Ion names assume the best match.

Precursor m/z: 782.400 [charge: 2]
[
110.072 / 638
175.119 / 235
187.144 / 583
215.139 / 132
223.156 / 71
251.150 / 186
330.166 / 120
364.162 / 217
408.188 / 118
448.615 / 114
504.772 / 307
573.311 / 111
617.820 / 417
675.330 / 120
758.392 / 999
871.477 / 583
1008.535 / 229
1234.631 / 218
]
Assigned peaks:
m/z 175.12: y(1)+
m/z 573.31: y(5)+
m/z 758.39: y(7)+
m/z 871.48: y(8)+
m/z 1008.54: y(9)+
m/z 504.77: y(9)++
m/z 1234.63: y(11)+
m/z 617.82: y(11)++
m/z 675.33: y(12)++
m/z 215.14: b(2)+
m/z 330.17: b(3)+
m/z 187.14: a(2)+
m/z 223.16: int. HL-CO
m/z 251.15: int. HL
m/z 364.16: int. PEH
m/z 110.07: Imm-H
Peptide: TLDPEHLGQNGVQR
Confidence: firm, 99%
Alternative assignments: none found
Mods: none
Elemental formula: C65H106N22O23
Intensity explained: 96%
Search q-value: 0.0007
Precursor neutral mass: 1562.785 Da

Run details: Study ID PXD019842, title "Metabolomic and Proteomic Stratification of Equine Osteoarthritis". The sample under study is from Equus caballus. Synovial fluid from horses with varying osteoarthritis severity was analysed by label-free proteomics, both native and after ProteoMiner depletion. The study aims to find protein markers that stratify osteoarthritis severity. Recorded for this sample: material: synovial fluid; extract: native (no depletion). The protease used was trypsin. Spectra were acquired on Q Exactive.